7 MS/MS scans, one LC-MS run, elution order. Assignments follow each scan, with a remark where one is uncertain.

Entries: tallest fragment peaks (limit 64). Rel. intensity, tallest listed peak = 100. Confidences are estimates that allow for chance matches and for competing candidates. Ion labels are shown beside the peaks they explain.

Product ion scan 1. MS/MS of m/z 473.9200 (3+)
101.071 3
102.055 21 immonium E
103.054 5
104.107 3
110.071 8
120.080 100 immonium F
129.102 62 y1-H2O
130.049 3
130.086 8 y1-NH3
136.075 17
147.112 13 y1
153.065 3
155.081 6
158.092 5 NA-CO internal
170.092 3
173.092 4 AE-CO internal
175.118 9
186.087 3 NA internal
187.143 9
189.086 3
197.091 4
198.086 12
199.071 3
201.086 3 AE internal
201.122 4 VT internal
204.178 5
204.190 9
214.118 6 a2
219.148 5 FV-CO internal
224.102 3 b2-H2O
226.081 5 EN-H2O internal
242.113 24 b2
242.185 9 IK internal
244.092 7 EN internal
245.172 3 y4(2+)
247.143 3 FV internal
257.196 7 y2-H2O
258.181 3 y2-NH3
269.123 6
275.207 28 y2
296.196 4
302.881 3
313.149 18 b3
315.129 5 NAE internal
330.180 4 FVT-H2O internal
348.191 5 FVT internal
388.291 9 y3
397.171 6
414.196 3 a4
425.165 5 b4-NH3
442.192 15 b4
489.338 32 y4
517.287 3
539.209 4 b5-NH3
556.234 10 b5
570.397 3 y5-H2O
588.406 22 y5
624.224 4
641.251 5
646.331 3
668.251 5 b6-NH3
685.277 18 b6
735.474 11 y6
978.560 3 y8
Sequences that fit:
- (+26)-TNAENEFVTIKK: 0.90
Modifications: an acetaldehyde adduct on the N-terminus | Calculated monoisotopic mass: 1418.7405 Da | Matched intensity: 78% | Bonds covered: 10 of 11 | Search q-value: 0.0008

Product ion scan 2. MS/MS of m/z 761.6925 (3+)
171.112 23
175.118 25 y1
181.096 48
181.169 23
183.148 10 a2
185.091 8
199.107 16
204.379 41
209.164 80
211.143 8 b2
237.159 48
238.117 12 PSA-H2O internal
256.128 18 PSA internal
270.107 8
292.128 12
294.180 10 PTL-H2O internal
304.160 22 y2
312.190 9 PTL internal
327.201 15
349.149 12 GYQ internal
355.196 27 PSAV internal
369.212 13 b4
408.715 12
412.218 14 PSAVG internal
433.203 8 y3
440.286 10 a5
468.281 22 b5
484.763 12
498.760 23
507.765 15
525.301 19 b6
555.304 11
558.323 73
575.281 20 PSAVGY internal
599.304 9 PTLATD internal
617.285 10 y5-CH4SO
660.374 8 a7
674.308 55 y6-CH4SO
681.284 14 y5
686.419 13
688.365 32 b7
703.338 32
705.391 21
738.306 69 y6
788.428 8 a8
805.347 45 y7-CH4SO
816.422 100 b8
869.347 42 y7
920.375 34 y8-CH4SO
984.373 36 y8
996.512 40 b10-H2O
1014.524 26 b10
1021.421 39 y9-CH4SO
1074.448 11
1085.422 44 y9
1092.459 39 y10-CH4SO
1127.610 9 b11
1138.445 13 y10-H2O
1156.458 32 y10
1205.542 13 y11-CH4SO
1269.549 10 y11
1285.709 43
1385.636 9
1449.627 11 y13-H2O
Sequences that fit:
- IPSAVGYQPTLATDMGTM(ox)Q(deam)ER: 0.98
Modifications: oxidation on M18 and deamidation on Q19 | Calculated monoisotopic mass: 2282.0559 Da | Matched intensity: 63% | Bonds covered: 16 of 20 | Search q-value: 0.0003 | Organism: Mus musculus

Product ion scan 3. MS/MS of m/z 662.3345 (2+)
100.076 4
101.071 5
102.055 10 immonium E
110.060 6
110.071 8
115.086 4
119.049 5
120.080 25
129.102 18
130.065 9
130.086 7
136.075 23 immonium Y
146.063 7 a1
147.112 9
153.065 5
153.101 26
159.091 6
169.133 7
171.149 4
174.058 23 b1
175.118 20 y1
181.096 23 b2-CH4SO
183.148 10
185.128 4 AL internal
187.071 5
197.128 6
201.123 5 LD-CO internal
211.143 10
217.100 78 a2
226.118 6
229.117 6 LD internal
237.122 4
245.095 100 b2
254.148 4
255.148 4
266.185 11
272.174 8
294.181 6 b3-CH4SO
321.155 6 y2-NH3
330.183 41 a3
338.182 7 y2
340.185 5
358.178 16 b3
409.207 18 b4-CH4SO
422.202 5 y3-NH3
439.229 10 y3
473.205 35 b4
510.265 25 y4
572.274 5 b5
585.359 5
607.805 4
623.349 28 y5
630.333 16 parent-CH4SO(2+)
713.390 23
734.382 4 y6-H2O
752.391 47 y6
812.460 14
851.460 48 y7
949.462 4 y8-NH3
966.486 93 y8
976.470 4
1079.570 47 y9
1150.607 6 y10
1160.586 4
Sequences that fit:
- (+26)-M(ox)ALDVEIATYR: 0.90
Modifications: an acetaldehyde adduct on the N-terminus and oxidation on M1 | Calculated monoisotopic mass: 1322.6540 Da | Matched intensity: 74% | Bonds covered: 10 of 10 | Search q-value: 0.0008 | Organism: Mus musculus

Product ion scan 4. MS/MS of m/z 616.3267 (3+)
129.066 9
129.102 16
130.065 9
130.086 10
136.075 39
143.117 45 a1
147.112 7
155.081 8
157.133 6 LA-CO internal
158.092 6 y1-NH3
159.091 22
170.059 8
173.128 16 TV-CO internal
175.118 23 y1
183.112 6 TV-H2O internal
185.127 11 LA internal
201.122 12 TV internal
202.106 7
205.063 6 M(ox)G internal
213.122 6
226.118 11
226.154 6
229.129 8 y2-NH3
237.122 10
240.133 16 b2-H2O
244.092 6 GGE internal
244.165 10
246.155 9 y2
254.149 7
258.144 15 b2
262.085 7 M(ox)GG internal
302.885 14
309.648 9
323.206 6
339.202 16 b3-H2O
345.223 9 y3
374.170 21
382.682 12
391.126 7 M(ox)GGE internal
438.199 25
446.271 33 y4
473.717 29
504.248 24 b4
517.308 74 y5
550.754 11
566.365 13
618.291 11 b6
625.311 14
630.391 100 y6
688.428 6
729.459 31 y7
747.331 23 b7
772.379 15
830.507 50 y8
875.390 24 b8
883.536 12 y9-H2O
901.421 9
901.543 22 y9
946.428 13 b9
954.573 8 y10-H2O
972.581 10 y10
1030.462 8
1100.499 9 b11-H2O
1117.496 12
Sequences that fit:
- (cam)-ISVM(ox)GGEQAATVLATVAR: 0.65

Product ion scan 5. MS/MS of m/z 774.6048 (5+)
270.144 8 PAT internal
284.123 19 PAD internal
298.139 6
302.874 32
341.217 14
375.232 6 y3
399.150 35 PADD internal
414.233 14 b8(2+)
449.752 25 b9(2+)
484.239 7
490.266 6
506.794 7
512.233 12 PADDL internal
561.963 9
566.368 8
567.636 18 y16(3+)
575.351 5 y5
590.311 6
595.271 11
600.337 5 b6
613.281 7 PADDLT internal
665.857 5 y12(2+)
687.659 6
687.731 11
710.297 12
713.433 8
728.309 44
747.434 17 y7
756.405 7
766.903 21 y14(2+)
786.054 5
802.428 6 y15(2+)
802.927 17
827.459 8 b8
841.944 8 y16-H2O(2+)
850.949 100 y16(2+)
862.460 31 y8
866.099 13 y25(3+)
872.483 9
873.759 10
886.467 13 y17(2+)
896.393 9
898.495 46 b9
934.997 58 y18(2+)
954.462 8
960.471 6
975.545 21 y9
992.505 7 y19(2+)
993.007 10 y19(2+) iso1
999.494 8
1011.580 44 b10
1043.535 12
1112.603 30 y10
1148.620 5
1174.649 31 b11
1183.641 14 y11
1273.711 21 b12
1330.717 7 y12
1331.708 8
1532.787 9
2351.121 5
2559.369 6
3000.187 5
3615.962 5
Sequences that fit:
- (+26)-KGSITSVQAIYVPADDLTDPAPATTFAHLDATTVLSR: 0.60

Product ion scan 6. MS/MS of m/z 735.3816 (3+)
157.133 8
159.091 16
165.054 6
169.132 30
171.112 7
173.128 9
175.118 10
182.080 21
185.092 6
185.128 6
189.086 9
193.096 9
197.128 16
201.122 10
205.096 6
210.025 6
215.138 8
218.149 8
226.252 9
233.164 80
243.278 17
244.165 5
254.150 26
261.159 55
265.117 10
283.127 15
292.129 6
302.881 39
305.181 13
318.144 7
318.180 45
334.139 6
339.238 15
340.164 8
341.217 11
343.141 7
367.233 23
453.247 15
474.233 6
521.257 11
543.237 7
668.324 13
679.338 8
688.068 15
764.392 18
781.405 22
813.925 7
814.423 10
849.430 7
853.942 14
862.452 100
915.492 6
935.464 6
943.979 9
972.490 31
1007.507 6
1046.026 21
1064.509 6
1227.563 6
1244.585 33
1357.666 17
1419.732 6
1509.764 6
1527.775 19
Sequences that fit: unidentified

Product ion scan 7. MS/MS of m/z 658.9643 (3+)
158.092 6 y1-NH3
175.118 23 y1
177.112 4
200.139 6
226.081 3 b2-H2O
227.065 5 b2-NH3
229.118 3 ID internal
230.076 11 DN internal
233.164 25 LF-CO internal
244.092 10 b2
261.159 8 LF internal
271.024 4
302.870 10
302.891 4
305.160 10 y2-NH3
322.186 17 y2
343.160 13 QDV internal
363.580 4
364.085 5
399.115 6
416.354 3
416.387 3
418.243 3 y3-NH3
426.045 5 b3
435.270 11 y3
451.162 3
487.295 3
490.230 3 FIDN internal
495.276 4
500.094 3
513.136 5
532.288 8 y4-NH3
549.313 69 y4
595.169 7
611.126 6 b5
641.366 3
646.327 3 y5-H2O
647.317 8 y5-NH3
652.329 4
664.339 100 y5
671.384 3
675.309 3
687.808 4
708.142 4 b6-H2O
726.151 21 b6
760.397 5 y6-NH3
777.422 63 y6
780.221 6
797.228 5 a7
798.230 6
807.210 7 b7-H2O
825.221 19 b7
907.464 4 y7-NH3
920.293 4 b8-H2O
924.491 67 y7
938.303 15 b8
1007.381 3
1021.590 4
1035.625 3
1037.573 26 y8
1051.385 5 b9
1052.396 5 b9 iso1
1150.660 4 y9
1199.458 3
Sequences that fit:
- DQEGQDVLLFIDNIFR, carrying an iron(III) ion in place of three protons (+52.911 Da) at an undetermined site: 0.90
Organism: Mus musculus

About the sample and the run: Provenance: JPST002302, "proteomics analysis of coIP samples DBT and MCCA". This sample is of Mus musculus origin. Proteins were proteolysed with trypsin. Fragmentation was carried out by HCD, with Q Exactive as the instrument.